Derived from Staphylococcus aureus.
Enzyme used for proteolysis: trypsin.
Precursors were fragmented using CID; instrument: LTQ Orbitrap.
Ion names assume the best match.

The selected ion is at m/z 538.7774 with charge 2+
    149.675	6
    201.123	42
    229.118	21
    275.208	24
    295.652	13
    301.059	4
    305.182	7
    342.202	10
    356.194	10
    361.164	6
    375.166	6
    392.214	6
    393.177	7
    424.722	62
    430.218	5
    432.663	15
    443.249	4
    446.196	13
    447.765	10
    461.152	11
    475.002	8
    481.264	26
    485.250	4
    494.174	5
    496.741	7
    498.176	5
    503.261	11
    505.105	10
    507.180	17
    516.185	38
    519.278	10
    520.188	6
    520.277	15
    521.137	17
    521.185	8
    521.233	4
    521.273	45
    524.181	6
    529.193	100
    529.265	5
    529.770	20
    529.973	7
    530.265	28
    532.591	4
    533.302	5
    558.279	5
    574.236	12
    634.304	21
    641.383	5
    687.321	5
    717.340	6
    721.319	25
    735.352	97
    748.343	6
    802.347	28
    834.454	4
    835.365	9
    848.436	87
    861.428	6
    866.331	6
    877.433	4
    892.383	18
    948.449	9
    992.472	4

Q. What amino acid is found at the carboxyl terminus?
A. Lysine, symbol K.

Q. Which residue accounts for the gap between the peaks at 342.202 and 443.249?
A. A gap of 101.047 fits threonine (T), residue mass 101.048.

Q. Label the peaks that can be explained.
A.
* 275.208 = y2
* 519.278 = y4
* 634.304 = y5
* 735.352 = y6
* 848.436 = y7
* 424.722 = y7^2+
* 481.264 = y8^2+
* 229.118 = b2
* 342.202 = b3
* 443.249 = b4
* 558.279 = b5
* 687.321 = b6
* 802.347 = b7
* 717.340 = y6-H2O
* 201.123 = a2
* 529.770 = p-H2O^2+
* 530.265 = p-NH3^2+
* 461.152 = internal TDED

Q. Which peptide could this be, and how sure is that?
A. DIITDEDKK
Confidence in the match: near certain, 99%
Lower-ranked matches: none

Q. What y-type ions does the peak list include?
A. y2, y4, y5, y6, y7 and y8.

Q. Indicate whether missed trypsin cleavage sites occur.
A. 1, after K8.

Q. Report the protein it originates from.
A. Hydroxymethylglutaryl-CoA synthase (mvaS, A0A380DX60), residues 61 to 69; it is shared, with other genes numbering 1.

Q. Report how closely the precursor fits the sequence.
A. theoretical_mz=538.7771; error=+0.5 ppm.